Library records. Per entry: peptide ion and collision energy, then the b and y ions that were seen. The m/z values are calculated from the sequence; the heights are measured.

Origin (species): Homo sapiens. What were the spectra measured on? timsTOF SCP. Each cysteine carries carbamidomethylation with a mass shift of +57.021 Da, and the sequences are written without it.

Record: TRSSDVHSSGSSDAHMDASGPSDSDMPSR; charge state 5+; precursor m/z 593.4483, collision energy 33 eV
	262.151 : 88 <y2>
	359.204 : 63 <y3>
	392.191 : 85 <b7^2+>
	490.244 : 100 <y4>
	547.247 : 48 <b5>
	605.271 : 69 <y5>
	646.315 : 64 <b6>
	652.279 : 75 <b13^2+>
	687.798 : 53 <b14^2+>
	692.303 : 44 <y6>
	783.374 : 73 <b7>
	807.330 : 49 <y7>
	830.838 : 74 <y16^2+>
	879.361 : 68 <b17^2+>
	894.362 : 35 <y8>
	986.906 : 45 <b20^2+>

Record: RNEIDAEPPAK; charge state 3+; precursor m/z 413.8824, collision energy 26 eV
	315.203 : 100 <y3>
	350.175 : 39 <b6^2+>
	400.194 : 57 <b3>
	412.255 : 57 <y4>
	541.298 : 35 <y5>
	612.335 : 57 <y6>
	628.305 : 43 <b5>
	699.342 : 14 <b6>
	727.362 : 70 <y7>

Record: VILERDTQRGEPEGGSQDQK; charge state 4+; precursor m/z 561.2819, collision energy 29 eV
	275.171 : 51 <y2>
	360.170 : 100 <y7^2+>
	390.198 : 40 <y3>
	518.257 : 49 <y4>
	605.289 : 62 <y5>
	649.347 : 69 <b11^2+>
	662.310 : 40 <y6>
	719.332 : 40 <y7>
	726.414 : 34 <b6>
	758.853 : 62 <y14^2+>
	762.394 : 65 <b13^2+>
	790.905 : 99 <b14^2+>
	816.366 : 36 <y15^2+>
	819.416 : 6 <b15^2+>
	945.427 : 22 <y9>

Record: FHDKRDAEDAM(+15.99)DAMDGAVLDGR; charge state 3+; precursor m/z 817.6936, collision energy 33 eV
	285.135 : 28 <b2>
	347.167 : 34 <y3>
	400.162 : 52 <b3>
	435.714 : 48 <b7^2+>
	460.251 : 54 <y4>
	500.236 : 55 <b8^2+>
	557.749 : 85 <b9^2+>
	559.320 : 88 <y5>
	593.268 : 67 <b10^2+>
	630.357 : 40 <y6>
	666.786 : 100 <b11^2+>
	684.358 : 41 <b5>
	687.378 : 41 <y7>
	724.299 : 72 <b12^2+>
	802.405 : 34 <y8>
	882.851 : 64 <b15^2+>
	933.446 : 41 <y9>
	946.881 : 43 <b17^2+>
	996.415 : 45 <b18^2+>

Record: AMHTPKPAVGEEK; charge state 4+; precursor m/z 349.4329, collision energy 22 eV
	340.144 : 45 <b3>
	382.200 : 58 <b7^2+>
	405.198 : 58 <y3>
	417.718 : 100 <b8^2+>
	429.240 : 51 <y8^2+>
	441.191 : 58 <b4>
	462.219 : 30 <y4>
	729.378 : 40 <y7>

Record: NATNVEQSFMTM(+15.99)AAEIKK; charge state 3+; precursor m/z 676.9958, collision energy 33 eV
	275.208 : 87 <y2>
	287.135 : 58 <b3>
	388.292 : 83 <y3>
	401.178 : 55 <b4>
	454.250 : 79 <y8^2+>
	500.246 : 40 <b5>
	588.372 : 66 <y5>
	636.820 : 93 <y11^2+>
	659.409 : 29 <y6>
	765.371 : 90 <y13^2+>
	806.444 : 56 <y7>
	814.905 : 100 <y14^2+>
	844.380 : 56 <b8>
	871.926 : 61 <y15^2+>
	907.492 : 79 <y8>
	1272.633 : 39 <y11>

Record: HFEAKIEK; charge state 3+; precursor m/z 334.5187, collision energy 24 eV
	276.155 : 43 <y2>
	285.135 : 90 <b2>
	389.239 : 82 <y3>
	414.177 : 40 <b3>
	428.222 : 52 <b7^2+>
	485.214 : 100 <b4>
	517.334 : 37 <y4>
	588.372 : 50 <y5>
	613.309 : 50 <b5>
	717.414 : 26 <y6>

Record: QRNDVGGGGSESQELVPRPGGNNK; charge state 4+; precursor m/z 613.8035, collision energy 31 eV
	399.210 : 21 <b3>
	421.199 : 100 <b9^2+>
	464.715 : 58 <b10^2+>
	469.762 : 5 <y9^2+>
	514.237 : 84 <b4>
	526.304 : 60 <y10^2+>
	586.294 : 35 <y6>
	613.305 : 20 <b5>
	670.327 : 43 <b6>
	698.371 : 64 <y13^2+>
	727.348 : 19 <b7>
	762.892 : 31 <y14^2+>
	784.370 : 26 <b8>
	806.408 : 57 <y15^2+>
	839.448 : 16 <y8>
	841.391 : 23 <b9>
	891.940 : 43 <y18^2+>
	920.451 : 48 <y19^2+>
	928.423 : 34 <b10>
	938.517 : 31 <y9>
	1051.601 : 10 <y10>
	1057.466 : 40 <b11>

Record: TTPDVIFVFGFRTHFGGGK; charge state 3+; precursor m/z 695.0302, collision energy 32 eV
	261.156 : 82 <y3>
	318.177 : 49 <y4>
	465.246 : 71 <y5>
	602.305 : 64 <y6>
	605.809 : 100 <y11^2+>
	627.335 : 45 <b6>
	655.344 : 57 <y12^2+>
	703.352 : 60 <y7>
	728.878 : 53 <y13^2+>
	785.420 : 89 <y14^2+>
	892.468 : 73 <y16^2+>
	940.994 : 63 <y17^2+>
	1063.543 : 14 <y10>

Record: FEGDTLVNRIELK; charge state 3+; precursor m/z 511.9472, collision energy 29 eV
	260.197 : 33 <y2>
	277.118 : 60 <b2>
	334.140 : 26 <b3>
	389.239 : 9 <y3>
	436.272 : 26 <y7^2+>
	449.167 : 20 <b4>
	492.814 : 34 <y8^2+>
	502.324 : 28 <y4>
	543.338 : 75 <y9^2+>
	550.214 : 20 <b5>
	600.851 : 31 <y10^2+>
	629.362 : 100 <y11^2+>
	637.822 : 24 <b11^2+>
	658.425 : 31 <y5>
	663.298 : 15 <b6>
	693.883 : 72 <y12^2+>
	694.364 : 11 <b12^2+>
	772.468 : 63 <y6>
	871.536 : 49 <y7>
	984.620 : 7 <y8>
	1085.668 : 12 <y9>

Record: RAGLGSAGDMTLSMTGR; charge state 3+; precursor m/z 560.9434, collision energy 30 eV
	383.200 : 100 <y7^2+>
	464.229 : 97 <y4>
	542.305 : 94 <b6>
	551.261 : 70 <y5>
	613.342 : 75 <b7>
	664.345 : 90 <y6>
	670.363 : 89 <b8>
	765.392 : 82 <y7>
	785.390 : 78 <b9>
	916.431 : 90 <b10>
	1017.478 : 24 <b11>

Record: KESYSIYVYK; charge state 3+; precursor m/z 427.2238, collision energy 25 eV
	258.145 : 62 <b2>
	286.658 : 96 <y4^2+>
	298.140 : 61 <b5^2+>
	310.176 : 100 <y2>
	409.245 : 80 <y3>
	436.213 : 39 <b7^2+>
	508.240 : 67 <b4>
	567.279 : 28 <b9^2+>
	572.308 : 84 <y4>
	595.272 : 98 <b5>
	685.392 : 39 <y5>
	708.356 : 30 <b6>
	772.424 : 33 <y6>
	871.420 : 42 <b7>

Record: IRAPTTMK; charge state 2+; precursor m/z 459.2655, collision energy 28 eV
	341.230 : 5 <b3>
	539.330 : 30 <b5>
	577.301 : 48 <y5>
	640.378 : 100 <b6>
	648.339 : 24 <y6>
	771.418 : 22 <b7>
	804.440 : 28 <y7>